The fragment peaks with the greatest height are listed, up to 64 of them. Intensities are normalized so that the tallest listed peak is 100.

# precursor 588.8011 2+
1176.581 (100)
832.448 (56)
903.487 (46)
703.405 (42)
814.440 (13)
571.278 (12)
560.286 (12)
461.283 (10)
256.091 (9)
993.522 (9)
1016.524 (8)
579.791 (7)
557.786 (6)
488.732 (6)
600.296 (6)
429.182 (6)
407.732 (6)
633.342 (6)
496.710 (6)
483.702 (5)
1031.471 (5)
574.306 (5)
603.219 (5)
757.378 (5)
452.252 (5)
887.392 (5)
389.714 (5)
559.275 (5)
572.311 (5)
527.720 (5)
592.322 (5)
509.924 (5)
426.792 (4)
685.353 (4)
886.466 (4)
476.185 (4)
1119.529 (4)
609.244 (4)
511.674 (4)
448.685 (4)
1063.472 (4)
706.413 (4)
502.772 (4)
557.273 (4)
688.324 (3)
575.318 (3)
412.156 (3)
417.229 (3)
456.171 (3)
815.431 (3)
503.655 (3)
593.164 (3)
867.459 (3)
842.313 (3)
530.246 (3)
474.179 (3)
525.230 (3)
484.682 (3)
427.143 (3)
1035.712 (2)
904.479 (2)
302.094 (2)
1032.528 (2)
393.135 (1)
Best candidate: GSEAELESARK
Conf.: very likely
Mods: none; Theoretical neutral mass: 1175.5782 Da; Error: +8.0 ppm; Explained intensity: 61%; Bonds covered: 6 of 10; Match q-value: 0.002; Neutral mass: 1175.588 Da
Marked peaks: 461.283 (y4); 703.405 (y6); 832.448 (y7); 903.487 (y8); 452.252 (y8++); 1032.528 (y9); 560.286 (y10++); 474.179 (b5); 572.311 (y5-H2O); 814.440 (y7-H2O); 815.431 (y7-NH3); 407.732 (y7-H2O++); 886.466 (y8-NH3); 256.091 (b3-H2O); 456.171 (b5-H2O); 579.791 (parent-H2O++); 1176.581 (parent)

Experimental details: Protease: trypsin. These spectra were measured on timsTOF Pro.